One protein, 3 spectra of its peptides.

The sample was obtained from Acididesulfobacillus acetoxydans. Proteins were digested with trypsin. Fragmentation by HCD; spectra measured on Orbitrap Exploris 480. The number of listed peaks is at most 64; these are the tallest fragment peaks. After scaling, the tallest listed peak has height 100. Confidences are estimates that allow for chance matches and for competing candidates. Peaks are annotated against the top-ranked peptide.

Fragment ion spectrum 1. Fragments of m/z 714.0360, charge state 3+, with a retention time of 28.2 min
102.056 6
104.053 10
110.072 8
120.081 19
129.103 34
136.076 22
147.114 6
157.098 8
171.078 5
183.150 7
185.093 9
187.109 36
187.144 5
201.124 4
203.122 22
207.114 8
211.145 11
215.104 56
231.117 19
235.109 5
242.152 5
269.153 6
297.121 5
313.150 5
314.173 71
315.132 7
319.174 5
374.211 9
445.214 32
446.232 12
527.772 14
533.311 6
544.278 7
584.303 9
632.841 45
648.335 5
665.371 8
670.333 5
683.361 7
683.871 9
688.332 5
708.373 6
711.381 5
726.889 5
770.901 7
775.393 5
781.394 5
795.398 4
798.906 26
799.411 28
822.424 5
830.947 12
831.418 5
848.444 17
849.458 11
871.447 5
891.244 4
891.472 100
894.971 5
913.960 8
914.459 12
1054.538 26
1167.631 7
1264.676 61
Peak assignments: 102.056 is imm. E, 104.053 is imm. M, 120.081 is imm. F, 129.103 is int. VG-CO, 136.076 is imm. Y, 157.098 is int. VG, 183.150 is int. PL-CO, 187.109 is a2, 203.122 is int. VM-CO, 211.145 is int. PL, 215.104 is b2, 231.117 is int. VM, 314.173 is b3, 319.174 is y3, 374.211 is int. PLY, 445.214 is b4, 446.232 is y8++, 527.772 is y9++, 544.278 is b5, 632.841 is y11++, 665.371 is y6, 670.333 is b7-H2O, 683.361 is y12++, 688.332 is b7, 726.889 is y13++, 798.906 is y15++, 799.411 is y15++ isotope, 848.444 is y16++, 891.472 is y8, 913.960 is y17++, 914.459 is y17++ isotope, 1054.538 is y9, 1167.631 is y10, 1264.676 is y11
Proposed peptide: DVVMVGSSTPLYPEAFKGSR (very strong, 99%)

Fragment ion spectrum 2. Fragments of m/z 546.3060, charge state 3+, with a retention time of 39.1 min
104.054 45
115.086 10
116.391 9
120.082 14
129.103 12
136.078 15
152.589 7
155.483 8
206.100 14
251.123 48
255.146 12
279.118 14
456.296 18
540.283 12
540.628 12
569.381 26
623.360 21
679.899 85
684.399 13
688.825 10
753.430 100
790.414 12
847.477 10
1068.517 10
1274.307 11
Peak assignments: 104.054 is imm. M, 120.082 is imm. F, 136.078 is imm. Y, 251.123 is a2, 255.146 is y2-NH3, 279.118 is b2, 456.296 is y4, 540.628 is prec-NH3+++, 569.381 is y5, 623.360 is y10++, 679.899 is y11++, 684.399 is y6, 753.430 is y12++, 847.477 is y7, 1068.517 is b8
Proposed peptide: MFLERIYDLALPR (very strong, 99%)

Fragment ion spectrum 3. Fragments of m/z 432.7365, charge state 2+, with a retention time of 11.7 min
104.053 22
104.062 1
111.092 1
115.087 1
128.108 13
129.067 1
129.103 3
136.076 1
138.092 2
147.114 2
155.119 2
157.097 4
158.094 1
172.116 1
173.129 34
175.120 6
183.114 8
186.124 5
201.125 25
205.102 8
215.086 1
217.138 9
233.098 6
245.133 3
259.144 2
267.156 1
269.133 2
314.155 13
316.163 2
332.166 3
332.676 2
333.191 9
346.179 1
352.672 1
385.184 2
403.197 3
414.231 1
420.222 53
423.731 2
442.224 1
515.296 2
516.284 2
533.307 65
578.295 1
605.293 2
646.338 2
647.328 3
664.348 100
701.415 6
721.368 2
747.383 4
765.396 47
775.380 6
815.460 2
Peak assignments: 104.053 is imm. M, 158.094 is y1-NH3, 173.129 is a2, 175.120 is y1, 183.114 is b2-H2O, 201.125 is b2, 205.102 is int. TM-CO, 215.086 is int. TM-H2O, 217.138 is int. ML-CO, 233.098 is int. TM, 245.133 is int. ML, 259.144 is y2-NH3, 267.156 is y5++, 314.155 is b3-H2O, 316.163 is y3-NH3, 332.166 is b3, 332.676 is y6++, 333.191 is y3, 346.179 is int. TML, 403.197 is y4-NH3, 420.222 is y4, 423.731 is prec-H2O++, 515.296 is y5-H2O, 516.284 is y5-NH3, 533.307 is y5, 646.338 is y6-H2O, 647.328 is y6-NH3, 664.348 is y6, 747.383 is y7-H2O, 765.396 is y7
Proposed peptide: VTMLSGTR (very strong, 99%)

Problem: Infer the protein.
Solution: Heavy-metal chelation domain protein (DEACI_4112, A0A8S0WAA8).

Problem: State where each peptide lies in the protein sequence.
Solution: MFLERIYDLALPR (1-13), DVVMVGSSTPLYPEAFKGSR (194-213), VTMLSGTR (214-221).

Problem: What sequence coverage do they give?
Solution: The covered part amounts to 41 of 267 residues (15%).